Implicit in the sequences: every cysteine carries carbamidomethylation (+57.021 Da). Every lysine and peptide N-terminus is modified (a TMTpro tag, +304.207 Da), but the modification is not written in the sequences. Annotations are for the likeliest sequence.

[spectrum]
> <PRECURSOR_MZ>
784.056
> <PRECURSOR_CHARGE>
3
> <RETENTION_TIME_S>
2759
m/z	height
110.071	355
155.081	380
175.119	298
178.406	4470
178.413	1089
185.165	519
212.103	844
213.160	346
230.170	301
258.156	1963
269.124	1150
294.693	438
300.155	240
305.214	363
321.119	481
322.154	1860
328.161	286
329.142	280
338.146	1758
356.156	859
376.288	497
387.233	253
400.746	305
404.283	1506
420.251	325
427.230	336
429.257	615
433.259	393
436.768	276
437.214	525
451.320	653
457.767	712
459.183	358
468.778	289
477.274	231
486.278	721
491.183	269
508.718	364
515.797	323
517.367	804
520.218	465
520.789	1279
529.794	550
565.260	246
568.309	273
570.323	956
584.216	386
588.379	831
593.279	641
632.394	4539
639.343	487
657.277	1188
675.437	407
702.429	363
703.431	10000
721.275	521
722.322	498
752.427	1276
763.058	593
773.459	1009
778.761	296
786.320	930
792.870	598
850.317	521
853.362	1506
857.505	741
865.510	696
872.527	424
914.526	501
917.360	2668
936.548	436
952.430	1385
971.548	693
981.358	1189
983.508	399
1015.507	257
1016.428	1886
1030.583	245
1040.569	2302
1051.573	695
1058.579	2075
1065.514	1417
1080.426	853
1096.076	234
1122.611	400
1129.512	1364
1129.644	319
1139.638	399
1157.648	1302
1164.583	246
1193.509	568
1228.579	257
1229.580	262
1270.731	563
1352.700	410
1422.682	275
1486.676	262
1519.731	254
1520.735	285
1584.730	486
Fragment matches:
175.119 → y1 +R
322.154 → y2 +M[+15.9949]
584.216 → y4 +M[+15.9949]D
721.275 → y5 +H
850.317 → y6 +E
981.358 → y7 +M
491.183 → y7(2+)
1080.426 → y8 +V
1193.509 → y9 +L
404.283 → b1 +V
517.367 → b2 +L
632.394 → b3 +D
703.431 → b4 +A
857.505 → b6 +PG
914.526 → b7 +G
971.548 → b8 +G
1058.579 → b9 +S
1157.648 → b10 +V
1270.731 → b11 +L
258.156 → y2-64
520.218 → y4-64
657.277 → y5-64
786.320 → y6-64
917.360 → y7-64
459.183 → y7-64(2+)
1016.428 → y8-64
1129.512 → y9-64
1228.579 → y10-64
1486.676 → y14-64
1040.569 → b9-18
1139.638 → b10-18
376.288 → a1
675.437 → a4
1030.583 → a9
212.103 → int PGG
269.124 → int PGGG
300.155 → int LDA
356.156 → int PGGGS
110.071 → H immonium
305.214 → cleaved tag
1229.580 → y10-64+i
Proposed sequence: VLDAPGGGSVLVMEHM[+15.9949]DM[+15.9949]R
Confidence: high, 99%
Modified residues: oxidation on M16 and oxidation on M18
Calculated mass: 2349.1452 Da
Source protein: Ketosamine-3-kinase (FN3KRP, Q9HA64)
Position in protein: 76-94
Taxon: Homo sapiens
Measured neutral mass: 2349.146 Da
Probably co-isolated: NYGILADATEQVGQHK (3+), giving y1 451.320, y2 588.379, b3 639.343, b4 752.427, y4 773.459, b5 865.510, y5 872.527, b6 936.548, b7 1051.573, b8 1122.611, b10 1352.700

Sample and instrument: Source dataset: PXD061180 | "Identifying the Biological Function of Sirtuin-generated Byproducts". The biological source of the sample is Homo sapiens. Recorded for this sample: strain: HCT116; material: cell lysate; extract: soluble fraction after 48-58 °C heat gradient; multiplexed treatments: water control, O-acetyl-ADP-ribose, ADP-ribose, nicotinamide, NAD, AMP (1 mM each). The protease used was trypsin. These are HCD spectra acquired on Orbitrap Fusion Lumos.